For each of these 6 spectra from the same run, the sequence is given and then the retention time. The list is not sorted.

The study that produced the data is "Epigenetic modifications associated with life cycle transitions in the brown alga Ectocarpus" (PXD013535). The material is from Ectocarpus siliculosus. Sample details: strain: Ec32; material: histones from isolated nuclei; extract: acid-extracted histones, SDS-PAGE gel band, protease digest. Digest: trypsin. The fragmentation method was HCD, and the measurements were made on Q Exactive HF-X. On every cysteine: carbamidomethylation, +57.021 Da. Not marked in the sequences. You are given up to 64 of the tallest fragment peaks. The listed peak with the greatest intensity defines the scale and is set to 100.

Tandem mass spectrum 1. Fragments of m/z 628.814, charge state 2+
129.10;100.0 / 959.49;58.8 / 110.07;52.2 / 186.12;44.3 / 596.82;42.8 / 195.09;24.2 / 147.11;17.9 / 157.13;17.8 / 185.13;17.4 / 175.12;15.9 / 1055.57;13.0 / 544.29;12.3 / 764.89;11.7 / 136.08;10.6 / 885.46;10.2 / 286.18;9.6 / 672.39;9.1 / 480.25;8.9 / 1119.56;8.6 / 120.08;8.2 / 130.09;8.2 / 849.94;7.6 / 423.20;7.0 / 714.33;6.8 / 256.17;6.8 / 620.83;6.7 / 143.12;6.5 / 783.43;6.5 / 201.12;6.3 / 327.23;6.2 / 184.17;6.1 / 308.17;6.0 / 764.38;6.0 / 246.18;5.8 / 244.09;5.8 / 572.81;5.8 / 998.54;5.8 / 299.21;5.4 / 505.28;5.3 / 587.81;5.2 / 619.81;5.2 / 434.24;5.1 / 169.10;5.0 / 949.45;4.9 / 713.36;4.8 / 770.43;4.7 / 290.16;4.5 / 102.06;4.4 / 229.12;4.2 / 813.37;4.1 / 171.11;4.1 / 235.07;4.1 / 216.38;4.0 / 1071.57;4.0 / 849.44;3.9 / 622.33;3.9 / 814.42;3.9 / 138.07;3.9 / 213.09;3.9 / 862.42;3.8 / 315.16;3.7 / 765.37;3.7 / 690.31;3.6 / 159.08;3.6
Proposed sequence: HGIDQVM(+15.99)VWR (99%)
Fragment matches:
129.10;100.0 (?) / 959.49;58.8 (?) / 110.07;52.2 (imm H) / 186.12;44.3 (?) / 596.82;42.8 (p-CH4SO^2+) / 195.09;24.2 (b_2) / 147.11;17.9 (?) / 157.13;17.8 (?) / 185.13;17.4 (?) / 175.12;15.9 (y_1) / 1055.57;13.0 (y_9-CH4SO) / 544.29;12.3 (?) / 764.89;11.7 (?) / 136.08;10.6 (?) / 885.46;10.2 (y_7-CH4SO) / 286.18;9.6 (?) / 672.39;9.1 (?) / 480.25;8.9 (?) / 1119.56;8.6 (y_9) / 120.08;8.2 (?) / 130.09;8.2 (?) / 849.94;7.6 (?) / 423.20;7.0 (b_4) / 714.33;6.8 (?) / 256.17;6.8 (?) / 620.83;6.7 (?) / 143.12;6.5 (?) / 783.43;6.5 (?) / 201.12;6.3 (?) / 327.23;6.2 (?) / 184.17;6.1 (?) / 308.17;6.0 (b_3) / 764.38;6.0 (?) / 246.18;5.8 (?) / 244.09;5.8 (?) / 572.81;5.8 (?) / 998.54;5.8 (y_8-CH4SO) / 299.21;5.4 (?) / 505.28;5.3 (?) / 587.81;5.2 (?) / 619.81;5.2 (p-H2O^2+) / 434.24;5.1 (?) / 169.10;5.0 (?) / 949.45;4.9 (y_7) / 713.36;4.8 (?) / 770.43;4.7 (y_6-CH4SO) / 290.16;4.5 (b_3-H2O) / 102.06;4.4 (?) / 229.12;4.2 (?) / 813.37;4.1 (?) / 171.11;4.1 (?) / 235.07;4.1 (?) / 216.38;4.0 (?) / 1071.57;4.0 (?) / 849.44;3.9 (?) / 622.33;3.9 (?) / 814.42;3.9 (?) / 138.07;3.9 (?) / 213.09;3.9 (?) / 862.42;3.8 (?) / 315.16;3.7 (?) / 765.37;3.7 (?) / 690.31;3.6 (?) / 159.08;3.6 (?)
Probable second peptide in the scan: LGKPDEIAGMVK/2 at m/z 629.35, with y_1 147.11, b_2 171.11, y_2 246.18, b_3 299.21, y_4 434.24, y_5 505.28, y_9 959.49
RT: 44.5 min

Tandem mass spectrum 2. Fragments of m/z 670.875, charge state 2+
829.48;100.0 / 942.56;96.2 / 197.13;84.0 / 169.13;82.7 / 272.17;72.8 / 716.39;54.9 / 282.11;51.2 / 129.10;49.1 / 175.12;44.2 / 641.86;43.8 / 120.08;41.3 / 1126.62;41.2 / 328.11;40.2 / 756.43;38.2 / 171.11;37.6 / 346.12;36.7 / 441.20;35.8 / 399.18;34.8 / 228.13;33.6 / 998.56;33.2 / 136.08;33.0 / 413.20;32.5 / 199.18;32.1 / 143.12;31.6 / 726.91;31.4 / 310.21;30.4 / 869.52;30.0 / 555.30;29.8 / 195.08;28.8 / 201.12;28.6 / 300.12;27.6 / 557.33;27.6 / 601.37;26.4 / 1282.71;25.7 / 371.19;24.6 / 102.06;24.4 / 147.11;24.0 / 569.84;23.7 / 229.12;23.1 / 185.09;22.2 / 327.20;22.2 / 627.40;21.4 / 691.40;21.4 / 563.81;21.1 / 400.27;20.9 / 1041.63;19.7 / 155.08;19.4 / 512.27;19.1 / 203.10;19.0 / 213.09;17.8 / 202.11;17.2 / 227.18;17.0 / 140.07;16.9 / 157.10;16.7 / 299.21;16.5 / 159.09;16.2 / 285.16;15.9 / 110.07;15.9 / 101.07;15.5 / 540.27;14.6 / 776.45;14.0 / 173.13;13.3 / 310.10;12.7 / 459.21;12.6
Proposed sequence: DSPVIIDELIAR (99%)
Fragment matches:
829.48;100.0 (y_7) / 942.56;96.2 (y_8) / 197.13;84.0 (?) / 169.13;82.7 (?) / 272.17;72.8 (?) / 716.39;54.9 (y_6) / 282.11;51.2 (b_3-H2O) / 129.10;49.1 (?) / 175.12;44.2 (y_1) / 641.86;43.8 (?) / 120.08;41.3 (?) / 1126.62;41.2 (?) / 328.11;40.2 (?) / 756.43;38.2 (?) / 171.11;37.6 (?) / 346.12;36.7 (?) / 441.20;35.8 (?) / 399.18;34.8 (?) / 228.13;33.6 (?) / 998.56;33.2 (?) / 136.08;33.0 (?) / 413.20;32.5 (?) / 199.18;32.1 (?) / 143.12;31.6 (?) / 726.91;31.4 (?) / 310.21;30.4 (internal-PVI) / 869.52;30.0 (?) / 555.30;29.8 (?) / 195.08;28.8 (?) / 201.12;28.6 (?) / 300.12;27.6 (b_3) / 557.33;27.6 (?) / 601.37;26.4 (y_5) / 1282.71;25.7 (?) / 371.19;24.6 (?) / 102.06;24.4 (imm E) / 147.11;24.0 (?) / 569.84;23.7 (y_10^2+) / 229.12;23.1 (?) / 185.09;22.2 (?) / 327.20;22.2 (?) / 627.40;21.4 (?) / 691.40;21.4 (?) / 563.81;21.1 (?) / 400.27;20.9 (?) / 1041.63;19.7 (y_9) / 155.08;19.4 (?) / 512.27;19.1 (b_5) / 203.10;19.0 (?) / 213.09;17.8 (?) / 202.11;17.2 (?) / 227.18;17.0 (?) / 140.07;16.9 (?) / 157.10;16.7 (?) / 299.21;16.5 (?) / 159.09;16.2 (?) / 285.16;15.9 (?) / 110.07;15.9 (?) / 101.07;15.5 (?) / 540.27;14.6 (?) / 776.45;14.0 (?) / 173.13;13.3 (?) / 310.10;12.7 (?) / 459.21;12.6 (?)
Probable second peptide in the scan: ETDLVAVGVQEIENLKPR/3 at m/z 670.70, with y_2 272.17, b_3 346.12, y_3 400.27, b_4 459.21, y_5 627.40, y_6 756.43, y_7 869.52, y_8 998.56, y_9 1126.62, y_11 1282.71
RT: 84.8 min

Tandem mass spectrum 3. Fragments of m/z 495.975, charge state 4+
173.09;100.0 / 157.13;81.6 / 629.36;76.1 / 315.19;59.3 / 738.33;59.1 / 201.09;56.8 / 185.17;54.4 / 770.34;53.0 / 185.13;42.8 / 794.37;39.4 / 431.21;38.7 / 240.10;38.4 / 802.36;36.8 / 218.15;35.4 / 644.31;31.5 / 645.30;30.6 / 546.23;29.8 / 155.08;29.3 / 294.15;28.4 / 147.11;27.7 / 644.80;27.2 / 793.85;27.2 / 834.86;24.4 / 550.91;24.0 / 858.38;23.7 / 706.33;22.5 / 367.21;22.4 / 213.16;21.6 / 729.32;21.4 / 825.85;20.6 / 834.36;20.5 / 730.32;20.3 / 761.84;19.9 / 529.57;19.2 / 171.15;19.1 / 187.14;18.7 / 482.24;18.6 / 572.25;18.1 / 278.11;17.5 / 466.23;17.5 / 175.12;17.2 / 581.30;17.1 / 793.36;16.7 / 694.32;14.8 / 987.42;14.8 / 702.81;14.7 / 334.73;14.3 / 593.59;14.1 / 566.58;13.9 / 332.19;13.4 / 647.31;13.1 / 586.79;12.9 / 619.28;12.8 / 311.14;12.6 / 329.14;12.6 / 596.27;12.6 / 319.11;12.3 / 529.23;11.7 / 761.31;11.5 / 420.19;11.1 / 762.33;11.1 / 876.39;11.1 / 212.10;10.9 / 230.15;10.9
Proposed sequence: LAEQAERFDEM(+15.99)VDHM(+15.99)K (99%)
Fragment matches:
173.09;100.0 (?) / 157.13;81.6 (a_2) / 629.36;76.1 (?) / 315.19;59.3 (?) / 738.33;59.1 (y_12-CH4SO^2+) / 201.09;56.8 (?) / 185.17;54.4 (?) / 770.34;53.0 (y_12^2+) / 185.13;42.8 (b_2) / 794.37;39.4 (?) / 431.21;38.7 (y_3) / 240.10;38.4 (?) / 802.36;36.8 (y_13-CH4SO^2+) / 218.15;35.4 (?) / 644.31;31.5 (?) / 645.30;30.6 (y_5) / 546.23;29.8 (y_4) / 155.08;29.3 (?) / 294.15;28.4 (y_2) / 147.11;27.7 (y_1) / 644.80;27.2 (?) / 793.85;27.2 (?) / 834.86;24.4 (y_13^2+ isotope) / 550.91;24.0 (?) / 858.38;23.7 (?) / 706.33;22.5 (?) / 367.21;22.4 (y_3-CH4SO) / 213.16;21.6 (?) / 729.32;21.4 (?) / 825.85;20.6 (y_13-NH3^2+) / 834.36;20.5 (y_13^2+) / 730.32;20.3 (?) / 761.84;19.9 (?) / 529.57;19.2 (?) / 171.15;19.1 (?) / 187.14;18.7 (?) / 482.24;18.6 (y_4-CH4SO) / 572.25;18.1 (?) / 278.11;17.5 (?) / 466.23;17.5 (?) / 175.12;17.2 (?) / 581.30;17.1 (y_5-CH4SO) / 793.36;16.7 (?) / 694.32;14.8 (?) / 987.42;14.8 (?) / 702.81;14.7 (?) / 334.73;14.3 (?) / 593.59;14.1 (?) / 566.58;13.9 (?) / 332.19;13.4 (?) / 647.31;13.1 (?) / 586.79;12.9 (?) / 619.28;12.8 (?) / 311.14;12.6 (internal-AEQ-H2O) / 329.14;12.6 (internal-AEQ) / 596.27;12.6 (?) / 319.11;12.3 (?) / 529.23;11.7 (?) / 761.31;11.5 (?) / 420.19;11.1 (?) / 762.33;11.1 (?) / 876.39;11.1 (?) / 212.10;10.9 (?) / 230.15;10.9 (y_2-CH4SO)
RT: 36.1 min

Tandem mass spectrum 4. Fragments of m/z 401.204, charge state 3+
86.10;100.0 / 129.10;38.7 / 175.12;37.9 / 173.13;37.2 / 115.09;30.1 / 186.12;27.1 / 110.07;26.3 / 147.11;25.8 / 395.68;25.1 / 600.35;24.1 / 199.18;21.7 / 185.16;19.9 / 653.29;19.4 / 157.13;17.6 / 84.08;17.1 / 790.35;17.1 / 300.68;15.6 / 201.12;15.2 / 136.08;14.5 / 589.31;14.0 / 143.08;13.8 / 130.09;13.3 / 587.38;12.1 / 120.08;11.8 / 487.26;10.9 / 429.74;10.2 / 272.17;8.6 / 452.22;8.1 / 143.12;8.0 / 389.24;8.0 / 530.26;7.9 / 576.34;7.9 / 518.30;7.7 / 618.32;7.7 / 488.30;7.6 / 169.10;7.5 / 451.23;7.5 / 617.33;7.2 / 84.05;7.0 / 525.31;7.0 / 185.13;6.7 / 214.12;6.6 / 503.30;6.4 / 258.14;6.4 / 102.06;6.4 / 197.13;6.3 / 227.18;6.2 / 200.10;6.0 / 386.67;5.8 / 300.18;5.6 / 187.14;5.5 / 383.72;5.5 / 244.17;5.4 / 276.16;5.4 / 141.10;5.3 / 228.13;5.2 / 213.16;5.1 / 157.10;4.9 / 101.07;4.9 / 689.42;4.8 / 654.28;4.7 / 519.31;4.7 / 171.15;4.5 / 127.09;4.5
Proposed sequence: AAGVIHSDFER (99%)
Fragment matches:
86.10;100.0 (imm L/I) / 129.10;38.7 (?) / 175.12;37.9 (y_1) / 173.13;37.2 (?) / 115.09;30.1 (a_2) / 186.12;27.1 (?) / 110.07;26.3 (imm H) / 147.11;25.8 (?) / 395.68;25.1 (y_6^2+) / 600.35;24.1 (?) / 199.18;21.7 (?) / 185.16;19.9 (?) / 653.29;19.4 (y_5) / 157.13;17.6 (?) / 84.08;17.1 (?) / 790.35;17.1 (y_6) / 300.68;15.6 (?) / 201.12;15.2 (?) / 136.08;14.5 (?) / 589.31;14.0 (?) / 143.08;13.8 (b_2) / 130.09;13.3 (?) / 587.38;12.1 (?) / 120.08;11.8 (imm F) / 487.26;10.9 (?) / 429.74;10.2 (?) / 272.17;8.6 (?) / 452.22;8.1 (y_7^2+) / 143.12;8.0 (?) / 389.24;8.0 (?) / 530.26;7.9 (y_9^2+) / 576.34;7.9 (?) / 518.30;7.7 (?) / 618.32;7.7 (?) / 488.30;7.6 (?) / 169.10;7.5 (?) / 451.23;7.5 (y_3) / 617.33;7.2 (?) / 84.05;7.0 (imm E-H2O) / 525.31;7.0 (?) / 185.13;6.7 (?) / 214.12;6.6 (?) / 503.30;6.4 (?) / 258.14;6.4 (?) / 102.06;6.4 (imm E) / 197.13;6.3 (?) / 227.18;6.2 (?) / 200.10;6.0 (b_3) / 386.67;5.8 (y_6-H2O^2+) / 300.18;5.6 (?) / 187.14;5.5 (?) / 383.72;5.5 (?) / 244.17;5.4 (?) / 276.16;5.4 (?) / 141.10;5.3 (?) / 228.13;5.2 (internal-AGV) / 213.16;5.1 (?) / 157.10;4.9 (?) / 101.07;4.9 (?) / 689.42;4.8 (?) / 654.28;4.7 (?) / 519.31;4.7 (?) / 171.15;4.5 (?) / 127.09;4.5 (?)
RT: 31.7 min

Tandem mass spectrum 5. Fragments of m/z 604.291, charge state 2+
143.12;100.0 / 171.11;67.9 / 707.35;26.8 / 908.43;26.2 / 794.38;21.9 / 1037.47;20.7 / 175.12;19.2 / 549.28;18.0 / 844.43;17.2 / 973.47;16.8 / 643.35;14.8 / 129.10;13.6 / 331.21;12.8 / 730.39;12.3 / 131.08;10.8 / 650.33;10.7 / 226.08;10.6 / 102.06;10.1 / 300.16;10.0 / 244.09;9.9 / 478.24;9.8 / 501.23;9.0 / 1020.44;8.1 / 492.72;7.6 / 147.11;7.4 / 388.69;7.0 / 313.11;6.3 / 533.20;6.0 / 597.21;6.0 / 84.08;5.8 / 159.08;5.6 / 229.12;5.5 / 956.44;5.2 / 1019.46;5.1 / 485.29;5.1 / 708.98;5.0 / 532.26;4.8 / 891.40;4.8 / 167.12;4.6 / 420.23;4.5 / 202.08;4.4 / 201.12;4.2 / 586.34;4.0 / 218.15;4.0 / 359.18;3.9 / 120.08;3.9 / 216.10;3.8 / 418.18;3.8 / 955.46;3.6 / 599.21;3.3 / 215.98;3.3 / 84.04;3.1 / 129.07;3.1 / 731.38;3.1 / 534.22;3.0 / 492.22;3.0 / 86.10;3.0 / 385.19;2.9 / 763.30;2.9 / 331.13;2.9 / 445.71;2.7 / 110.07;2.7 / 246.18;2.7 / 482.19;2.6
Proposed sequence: AVENSGTAM(+15.99)GVR (99%)
Fragment matches:
143.12;100.0 (a_2) / 171.11;67.9 (b_2) / 707.35;26.8 (y_7) / 908.43;26.2 (y_9) / 794.38;21.9 (y_8) / 1037.47;20.7 (y_10) / 175.12;19.2 (y_1) / 549.28;18.0 (y_5) / 844.43;17.2 (y_9-CH4SO) / 973.47;16.8 (y_10-CH4SO) / 643.35;14.8 (y_7-CH4SO) / 129.10;13.6 (?) / 331.21;12.8 (y_3) / 730.39;12.3 (?) / 131.08;10.8 (internal-GT-CO) / 650.33;10.7 (y_6) / 226.08;10.6 (internal-EN-H2O) / 102.06;10.1 (imm E) / 300.16;10.0 (b_3) / 244.09;9.9 (internal-EN) / 478.24;9.8 (y_4) / 501.23;9.0 (b_5) / 1020.44;8.1 (y_10-NH3) / 492.72;7.6 (?) / 147.11;7.4 (?) / 388.69;7.0 (y_8-H2O^2+) / 313.11;6.3 (internal-ENS-H2O) / 533.20;6.0 (?) / 597.21;6.0 (?) / 84.08;5.8 (?) / 159.08;5.6 (internal-GT) / 229.12;5.5 (internal-VE) / 956.44;5.2 (?) / 1019.46;5.1 (y_10-H2O) / 485.29;5.1 (y_5-CH4SO) / 708.98;5.0 (?) / 532.26;4.8 (?) / 891.40;4.8 (y_9-NH3) / 167.12;4.6 (?) / 420.23;4.5 (?) / 202.08;4.4 (internal-NS) / 201.12;4.2 (internal-VE-CO) / 586.34;4.0 (?) / 218.15;4.0 (?) / 359.18;3.9 (?) / 120.08;3.9 (?) / 216.10;3.8 (internal-EN-CO) / 418.18;3.8 (?) / 955.46;3.6 (?) / 599.21;3.3 (?) / 215.98;3.3 (?) / 84.04;3.1 (imm E-H2O) / 129.07;3.1 (?) / 731.38;3.1 (?) / 534.22;3.0 (?) / 492.22;3.0 (?) / 86.10;3.0 (?) / 385.19;2.9 (?) / 763.30;2.9 (?) / 331.13;2.9 (internal-ENS) / 445.71;2.7 (y_9-H2O^2+) / 110.07;2.7 (?) / 246.18;2.7 (?) / 482.19;2.6 (?)
RT: 22.0 min

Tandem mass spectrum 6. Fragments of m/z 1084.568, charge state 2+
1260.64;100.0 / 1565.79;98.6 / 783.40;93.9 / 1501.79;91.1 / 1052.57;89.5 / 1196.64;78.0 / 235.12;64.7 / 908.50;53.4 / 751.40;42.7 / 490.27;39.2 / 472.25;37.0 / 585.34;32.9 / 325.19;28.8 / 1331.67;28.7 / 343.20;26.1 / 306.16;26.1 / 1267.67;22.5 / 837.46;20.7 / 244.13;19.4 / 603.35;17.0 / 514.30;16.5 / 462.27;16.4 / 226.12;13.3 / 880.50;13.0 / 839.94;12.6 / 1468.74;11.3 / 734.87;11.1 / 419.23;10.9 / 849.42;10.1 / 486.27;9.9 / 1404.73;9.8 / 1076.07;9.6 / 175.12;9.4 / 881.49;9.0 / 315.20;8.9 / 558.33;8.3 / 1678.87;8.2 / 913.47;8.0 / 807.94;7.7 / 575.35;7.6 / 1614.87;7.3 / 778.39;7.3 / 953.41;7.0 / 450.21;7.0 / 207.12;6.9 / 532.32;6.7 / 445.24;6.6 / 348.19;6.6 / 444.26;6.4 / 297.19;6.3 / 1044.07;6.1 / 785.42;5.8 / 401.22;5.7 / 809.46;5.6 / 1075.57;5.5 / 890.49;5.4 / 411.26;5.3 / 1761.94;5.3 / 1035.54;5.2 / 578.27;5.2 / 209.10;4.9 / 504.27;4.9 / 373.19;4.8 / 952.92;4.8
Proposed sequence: AATVFLPHAPQSVASLQGAM(+15.99)R (99%)
Fragment matches:
1260.64;100.0 (y_12) / 1565.79;98.6 (y_15) / 783.40;93.9 (y_15^2+) / 1501.79;91.1 (y_15-CH4SO) / 1052.57;89.5 (p-CH4SO^2+) / 1196.64;78.0 (y_12-CH4SO) / 235.12;64.7 (internal-PH) / 908.50;53.4 (b_9) / 751.40;42.7 (y_15-CH4SO^2+) / 490.27;39.2 (b_5) / 472.25;37.0 (b_5-H2O) / 585.34;32.9 (b_6-H2O) / 325.19;28.8 (b_4-H2O) / 1331.67;28.7 (y_13) / 343.20;26.1 (b_4) / 306.16;26.1 (internal-PHA) / 1267.67;22.5 (y_13-CH4SO) / 837.46;20.7 (b_8) / 244.13;19.4 (b_3) / 603.35;17.0 (b_6) / 514.30;16.5 (?) / 462.27;16.4 (a_5) / 226.12;13.3 (b_3-H2O) / 880.50;13.0 (a_9) / 839.94;12.6 (y_16^2+) / 1468.74;11.3 (y_14) / 734.87;11.1 (y_14^2+) / 419.23;10.9 (?) / 849.42;10.1 (y_8) / 486.27;9.9 (?) / 1404.73;9.8 (y_14-CH4SO) / 1076.07;9.6 (?) / 175.12;9.4 (y_1) / 881.49;9.0 (?) / 315.20;8.9 (a_4) / 558.33;8.3 (?) / 1678.87;8.2 (y_16) / 913.47;8.0 (y_17^2+) / 807.94;7.7 (y_16-CH4SO^2+) / 575.35;7.6 (a_6) / 1614.87;7.3 (y_16-CH4SO) / 778.39;7.3 (y_7) / 953.41;7.0 (?) / 450.21;7.0 (y_4) / 207.12;6.9 (internal-PH-CO) / 532.32;6.7 (?) / 445.24;6.6 (?) / 348.19;6.6 (internal-TVF) / 444.26;6.4 (?) / 297.19;6.3 (?) / 1044.07;6.1 (?) / 785.42;5.8 (y_8-CH4SO) / 401.22;5.7 (?) / 809.46;5.6 (a_8) / 1075.57;5.5 (?) / 890.49;5.4 (b_9-H2O) / 411.26;5.3 (?) / 1761.94;5.3 (y_17-CH4SO) / 1035.54;5.2 (?) / 578.27;5.2 (y_5) / 209.10;4.9 (internal-HA) / 504.27;4.9 (?) / 373.19;4.8 (?) / 952.92;4.8 (?)
RT: 60.2 min